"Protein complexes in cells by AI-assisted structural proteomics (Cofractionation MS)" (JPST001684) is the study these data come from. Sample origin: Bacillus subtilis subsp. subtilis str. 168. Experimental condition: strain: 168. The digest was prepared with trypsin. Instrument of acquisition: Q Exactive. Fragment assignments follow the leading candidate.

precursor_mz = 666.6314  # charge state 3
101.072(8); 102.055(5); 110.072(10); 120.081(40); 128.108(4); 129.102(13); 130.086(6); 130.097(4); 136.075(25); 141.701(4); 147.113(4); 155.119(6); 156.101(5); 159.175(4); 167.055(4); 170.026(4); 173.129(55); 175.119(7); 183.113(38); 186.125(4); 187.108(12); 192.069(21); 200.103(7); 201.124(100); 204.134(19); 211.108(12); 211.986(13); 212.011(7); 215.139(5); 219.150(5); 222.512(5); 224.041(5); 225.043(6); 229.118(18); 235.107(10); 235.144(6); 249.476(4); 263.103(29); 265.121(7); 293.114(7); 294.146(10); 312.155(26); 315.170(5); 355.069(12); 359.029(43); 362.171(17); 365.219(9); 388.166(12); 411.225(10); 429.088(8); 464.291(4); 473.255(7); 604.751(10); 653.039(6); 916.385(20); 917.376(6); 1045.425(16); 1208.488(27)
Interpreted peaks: a1 at 102.06 | immonium H at 110.07 | immonium F at 120.08 | y1-H2O at 129.10 | y1-NH3 at 130.09 | immonium Y at 136.08 | y1 at 147.11 | y2-H2O at 186.13 | y2-NH3 at 187.11 | a2 at 201.12 | y2 at 204.13 | b2-H2O at 211.11 | b2 at 229.12 | int. FD-CO at 235.11 | int. FD at 263.10 | int. YE at 293.11 | b3-H2O at 312.16 | y3-H2O at 315.17 | int. VFD at 362.17 | b4-H2O at 411.23 | y10^2+ at 604.75 | y8 at 916.39 | b16-H2O^2+ at 917.38 | y9 at 1045.43 | y10 at 1208.49
Proposed peptide: EVTVFDVYEGEHMEEGK 0.90
Chemical formula: C87H128N20O32S
Explained intensity: 57%
Bonds covered: 6 of 16
From protein: Phenylalanine--tRNA ligase beta subunit (pheT, P17922)
Residues: 746-762
Organism: Bacillus subtilis
Observed mass: 1996.872 Da